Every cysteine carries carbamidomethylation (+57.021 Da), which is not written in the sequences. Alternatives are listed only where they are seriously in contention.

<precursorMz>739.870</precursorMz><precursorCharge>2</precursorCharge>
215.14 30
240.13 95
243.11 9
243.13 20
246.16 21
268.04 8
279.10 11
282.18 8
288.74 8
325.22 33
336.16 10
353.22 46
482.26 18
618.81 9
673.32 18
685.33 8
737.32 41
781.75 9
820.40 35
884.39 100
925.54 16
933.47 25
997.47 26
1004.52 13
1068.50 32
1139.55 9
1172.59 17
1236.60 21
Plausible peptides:
#1 LEPAAIFGTQM(+15.99)ER: 99%
Modifications: oxidation on M11
Formula: C64H103N17O21S
Calculated monoisotopic mass: 1477.7235 Da
Share of listed intensity explained: 75%
Backbone bonds with an ion: 6 of 12
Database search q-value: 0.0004
Ion assignments: 737.32 -> y6; 884.39 -> y7; 997.47 -> y8; 1068.50 -> y9; 1139.55 -> y10; 1236.60 -> y11; 618.81 -> y11^2+; 243.13 -> b2; 482.26 -> b5; 820.40 -> y7-64; 933.47 -> y8-64; 1004.52 -> y9-64; 215.14 -> a2; 240.13 -> int. PAA; 353.22 -> int. PAAI

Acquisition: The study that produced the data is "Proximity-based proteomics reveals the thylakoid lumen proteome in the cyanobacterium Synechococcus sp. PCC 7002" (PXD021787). Species in the dataset: Synechococcus sp. and Picosynechococcus sp. PCC 7002. The sample: strain: PCC 7002; material: cells; medium: A+ medium, 37 °C, continuous light; treatment: biotin-phenol 2.5 mM 30 min then H2O2 10 mM 1 min (APEX2 labelling); extract: streptavidin enrichment of biotinylated proteins, on-bead trypsin digest. Proteolysis was carried out with trypsin. These spectra were measured on Q Exactive HF-X. Where isotope peaks gave a fragment's charge, it was converted to its singly charged m/z.